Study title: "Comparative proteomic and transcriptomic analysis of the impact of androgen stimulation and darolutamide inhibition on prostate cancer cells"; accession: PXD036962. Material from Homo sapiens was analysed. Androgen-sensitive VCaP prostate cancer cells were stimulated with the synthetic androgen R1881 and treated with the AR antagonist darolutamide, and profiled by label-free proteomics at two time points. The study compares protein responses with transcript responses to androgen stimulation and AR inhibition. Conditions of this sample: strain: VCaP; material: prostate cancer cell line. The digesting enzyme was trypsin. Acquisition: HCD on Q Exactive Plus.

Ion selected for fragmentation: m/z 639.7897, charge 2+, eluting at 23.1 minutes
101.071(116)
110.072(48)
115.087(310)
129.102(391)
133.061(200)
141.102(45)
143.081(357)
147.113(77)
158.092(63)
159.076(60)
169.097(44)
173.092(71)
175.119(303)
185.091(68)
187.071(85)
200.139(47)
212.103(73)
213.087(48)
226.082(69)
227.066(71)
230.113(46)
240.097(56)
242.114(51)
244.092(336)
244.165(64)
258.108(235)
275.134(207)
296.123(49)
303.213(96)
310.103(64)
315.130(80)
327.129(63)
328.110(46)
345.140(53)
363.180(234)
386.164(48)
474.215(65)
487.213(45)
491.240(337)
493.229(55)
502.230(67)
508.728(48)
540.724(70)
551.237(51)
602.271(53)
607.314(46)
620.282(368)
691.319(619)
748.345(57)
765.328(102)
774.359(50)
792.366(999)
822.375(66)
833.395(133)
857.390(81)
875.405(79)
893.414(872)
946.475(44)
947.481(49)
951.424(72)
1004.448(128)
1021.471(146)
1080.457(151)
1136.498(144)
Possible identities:
1. AADQTTAEQGMR	confident
Formula: C49H83N17O21S
Cleavages seen: 9 of 11
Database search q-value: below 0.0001
Measured neutral mass: 1277.565 Da
Peaks accounted for:
101.071(116) [immonium Q]
110.072(48) [?]
115.087(310) [a2]
129.102(391) [?]
133.061(200) [?]
141.102(45) [?]
143.081(357) [b2]
147.113(77) [?]
158.092(63) [y1-NH3]
159.076(60) [int(AD-CO)]
169.097(44) [?]
173.092(71) [int(TA)]
175.119(303) [y1]
185.091(68) [?]
187.071(85) [int(AD)]
200.139(47) [?]
212.103(73) [?]
213.087(48) [?]
226.082(69) [?]
227.066(71) [?]
230.113(46) [a3]
240.097(56) [b3-H2O]
242.114(51) [?]
244.092(336) [int(DQ)]
244.165(64) [?]
258.108(235) [b3]
275.134(207) [?]
296.123(49) [?]
303.213(96) [?]
310.103(64) [?]
315.130(80) [int(ADQ)]
327.129(63) [int(DQT-H2O)]
328.110(46) [?]
345.140(53) [int(DQT)]
363.180(234) [y3]
386.164(48) [b4]
474.215(65) [y4-NH3]
487.213(45) [b5]
491.240(337) [y4]
493.229(55) [?]
502.230(67) [y9-H2O(2+)]
508.728(48) [?]
540.724(70) [?]
551.237(51) [?]
602.271(53) [y5-H2O]
607.314(46) [?]
620.282(368) [y5]
691.319(619) [y6]
748.345(57) [?]
765.328(102) [?]
774.359(50) [y7-H2O]
792.366(999) [y7]
822.375(66) [?]
833.395(133) [?]
857.390(81) [?]
875.405(79) [y8-H2O]
893.414(872) [y8]
946.475(44) [?]
947.481(49) [?]
951.424(72) [?]
1004.448(128) [y9-NH3]
1021.471(146) [y9]
1080.457(151) [?]
1136.498(144) [y10]